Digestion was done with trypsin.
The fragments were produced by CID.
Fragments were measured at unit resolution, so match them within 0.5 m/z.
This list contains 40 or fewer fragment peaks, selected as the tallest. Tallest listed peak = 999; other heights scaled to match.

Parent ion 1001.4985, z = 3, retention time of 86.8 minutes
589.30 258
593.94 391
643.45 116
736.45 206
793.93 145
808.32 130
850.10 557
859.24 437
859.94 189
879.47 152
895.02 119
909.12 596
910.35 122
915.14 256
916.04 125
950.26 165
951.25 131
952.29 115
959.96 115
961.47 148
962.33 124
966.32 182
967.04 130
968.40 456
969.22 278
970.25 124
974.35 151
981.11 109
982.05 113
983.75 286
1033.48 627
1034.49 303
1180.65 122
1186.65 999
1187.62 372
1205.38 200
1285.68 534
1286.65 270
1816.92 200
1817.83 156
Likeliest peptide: FGQSAAFVASTLMEYGGVPQSSTPESLLK, probability 0.90
PTMs: none | Calculated mass: 3001.4743 Da | Share of listed intensity explained: 55% | Bond coverage: 9 of 28 | Precursor neutral mass: 3001.474 Da
Fragment matches:
589.30: y5
593.94: y11^2+
643.45: y12^2+
808.32: b8
859.24: b17^2+
879.47: b9
909.12: b18^2+
959.96: y18-NH3^2+ or y18-H2O^2+
961.47: y9
966.32: b10
968.40: y18^2+
1180.65: b12
1186.65: y11
1187.62: y11 13C
1285.68: y12
1286.65: y12 13C
1816.92: b18
1817.83: b18 13C